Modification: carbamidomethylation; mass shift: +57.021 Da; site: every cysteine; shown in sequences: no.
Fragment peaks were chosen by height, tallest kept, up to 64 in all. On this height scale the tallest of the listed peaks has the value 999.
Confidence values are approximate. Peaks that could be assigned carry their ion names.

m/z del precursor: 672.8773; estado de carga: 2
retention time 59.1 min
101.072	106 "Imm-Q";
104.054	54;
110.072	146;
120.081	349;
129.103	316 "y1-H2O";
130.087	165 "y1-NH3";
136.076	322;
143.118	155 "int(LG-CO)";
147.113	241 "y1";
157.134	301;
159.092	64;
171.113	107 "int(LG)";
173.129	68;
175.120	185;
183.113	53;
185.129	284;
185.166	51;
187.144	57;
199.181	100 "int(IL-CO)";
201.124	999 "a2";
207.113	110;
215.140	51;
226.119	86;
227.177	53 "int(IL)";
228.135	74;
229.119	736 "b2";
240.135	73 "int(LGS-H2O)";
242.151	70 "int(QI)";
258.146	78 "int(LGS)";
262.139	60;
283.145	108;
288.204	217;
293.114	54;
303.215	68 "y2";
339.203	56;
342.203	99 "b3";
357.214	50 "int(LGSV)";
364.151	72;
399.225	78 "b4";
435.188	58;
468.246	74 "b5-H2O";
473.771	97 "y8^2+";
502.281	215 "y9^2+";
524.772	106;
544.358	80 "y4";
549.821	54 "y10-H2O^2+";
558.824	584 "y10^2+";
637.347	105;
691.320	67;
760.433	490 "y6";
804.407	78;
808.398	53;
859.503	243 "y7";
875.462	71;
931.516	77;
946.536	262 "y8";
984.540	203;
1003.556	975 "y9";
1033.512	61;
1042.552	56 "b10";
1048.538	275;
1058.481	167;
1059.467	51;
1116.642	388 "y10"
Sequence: DILGSVSEQIRK
Match probability: 99%
Chemical formula: C57H101N17O20; Intensity explained: 63%; Bond coverage: 8 of 11; Precursor neutral mass: 1343.740 Da; Residues the ladder does not order: D1-I2, S7-E8, Q9-I10

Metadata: Material from Homo sapiens was analysed. Sample conditions: material: bladder tissue; method: LC-MS/MS, Q Exactive HF. Digest: trypsin. MS/MS fragmentation: HCD.